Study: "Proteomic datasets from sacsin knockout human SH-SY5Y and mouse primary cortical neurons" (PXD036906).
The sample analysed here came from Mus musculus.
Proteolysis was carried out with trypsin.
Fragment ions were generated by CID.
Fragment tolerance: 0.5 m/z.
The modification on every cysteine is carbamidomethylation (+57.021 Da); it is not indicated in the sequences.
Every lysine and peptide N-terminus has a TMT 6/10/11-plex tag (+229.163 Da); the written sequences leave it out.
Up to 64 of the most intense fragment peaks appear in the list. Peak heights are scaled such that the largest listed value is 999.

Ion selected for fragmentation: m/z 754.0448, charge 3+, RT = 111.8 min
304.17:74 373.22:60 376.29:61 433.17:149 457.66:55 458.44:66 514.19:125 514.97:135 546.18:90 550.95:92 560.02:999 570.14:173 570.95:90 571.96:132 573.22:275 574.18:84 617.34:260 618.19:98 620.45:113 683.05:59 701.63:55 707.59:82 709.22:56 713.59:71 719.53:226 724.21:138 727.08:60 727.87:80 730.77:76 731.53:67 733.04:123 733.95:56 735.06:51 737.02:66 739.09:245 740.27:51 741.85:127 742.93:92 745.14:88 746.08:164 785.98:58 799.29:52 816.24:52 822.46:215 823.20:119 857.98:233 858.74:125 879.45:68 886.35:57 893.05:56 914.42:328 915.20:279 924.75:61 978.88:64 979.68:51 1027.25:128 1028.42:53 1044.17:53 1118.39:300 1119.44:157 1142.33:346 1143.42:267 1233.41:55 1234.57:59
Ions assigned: y2 +ER (304.17) | y3 +E (433.17) | y4 +L (546.18) | y6 +EA (746.08) | y9 +PFQ (1118.39) | y9++ (560.02) | y10 +D (1233.41) | b3 +EIT (573.22) | b5 +PE (799.29) | b7 +DL (1027.25) | b8 +D (1142.33) | b8++ (571.96) | b9++ +P (620.45) | b12++ +FQE (822.46) | b13++ +A (857.98) | b15++ +LE (978.88) | y5 or y10++ (617.34) | b6 or b14++ (914.42) | b3 M+1 (574.18) | b7 M+1 (1028.42) | y9 M+1 (1119.44) | b8 M+1 (1143.42)
Proposed sequence: EITPEDLDPFQEALEER (99%)
Formula: C96[13C]4H155N22[15N]O36
Monoisotopic mass: 2259.1110 Da
Error: +0.7 ppm
Matched intensity: 54%
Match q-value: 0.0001
Protein: Myelin transcription factor 1-like protein (Myt1l, P97500)
Residues whose order the peaks leave open: E1-T3, P4-E5, D6-L7, F10-Q11, E16-R17